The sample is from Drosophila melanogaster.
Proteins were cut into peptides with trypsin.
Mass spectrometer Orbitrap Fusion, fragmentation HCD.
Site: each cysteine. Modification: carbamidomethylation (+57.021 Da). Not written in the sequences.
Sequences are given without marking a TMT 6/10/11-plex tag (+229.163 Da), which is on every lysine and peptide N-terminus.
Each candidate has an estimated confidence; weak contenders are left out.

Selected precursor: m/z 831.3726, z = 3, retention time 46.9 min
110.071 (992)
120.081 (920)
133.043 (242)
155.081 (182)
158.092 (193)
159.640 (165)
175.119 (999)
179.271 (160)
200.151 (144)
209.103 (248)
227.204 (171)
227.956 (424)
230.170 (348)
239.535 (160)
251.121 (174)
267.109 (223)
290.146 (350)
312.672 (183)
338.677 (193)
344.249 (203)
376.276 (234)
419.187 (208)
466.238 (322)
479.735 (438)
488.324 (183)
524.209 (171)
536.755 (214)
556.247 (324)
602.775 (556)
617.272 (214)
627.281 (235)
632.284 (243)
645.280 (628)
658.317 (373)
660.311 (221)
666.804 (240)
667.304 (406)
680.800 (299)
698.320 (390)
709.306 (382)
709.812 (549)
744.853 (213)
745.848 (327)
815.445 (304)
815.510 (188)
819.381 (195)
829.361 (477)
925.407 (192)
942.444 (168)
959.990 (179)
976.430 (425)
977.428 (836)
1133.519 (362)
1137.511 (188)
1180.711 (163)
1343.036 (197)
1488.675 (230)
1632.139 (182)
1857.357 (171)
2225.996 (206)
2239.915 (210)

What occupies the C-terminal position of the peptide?
R = arginine.

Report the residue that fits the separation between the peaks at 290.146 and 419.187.
Gap of 129.041 observed, consistent with residue mass 129.043 for glutamate (E).

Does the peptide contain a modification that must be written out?
No modification to report.

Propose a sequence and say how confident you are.
RECPGENCGAGVFMAAHEDR
Match confidence: 99%
Other contenders: none found

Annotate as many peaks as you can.
175.119 -> y1+ +R | 290.146 -> y2+ +D | 419.187 -> y3+ +E | 556.247 -> y4+ +H | 627.281 -> y5+ +A | 698.320 -> y6+ +A | 829.361 -> y7+ +M | 976.430 -> y8+ +F | 479.735 -> b6++ | 536.755 -> b7++ +N | 645.280 -> b9++ +CG | 680.800 -> b10++ +A | 709.306 -> b11++ +G | 158.092 -> y1-NH3+ | 658.317 -> b3-NH3+ | 155.081 -> PG internal | 209.103 -> AH internal | 267.109 -> HE internal | 110.071 -> imm. H | 120.081 -> imm. F | 133.043 -> imm. C(cam) | 230.170 -> cleaved tag | 709.812 -> b11++ isotope

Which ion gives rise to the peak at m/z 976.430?
The peak at m/z 976.430 is the ion y8+, which here means the last 8 residues (FMAAHEDR), charge 1+.

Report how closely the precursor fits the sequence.
Theory gives m/z 831.3737; the error is then -1.4 ppm.

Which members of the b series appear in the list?
b6, b7, b9, b10 and b11.

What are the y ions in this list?
y1, y2, y3, y4, y5, y6, y7 and y8.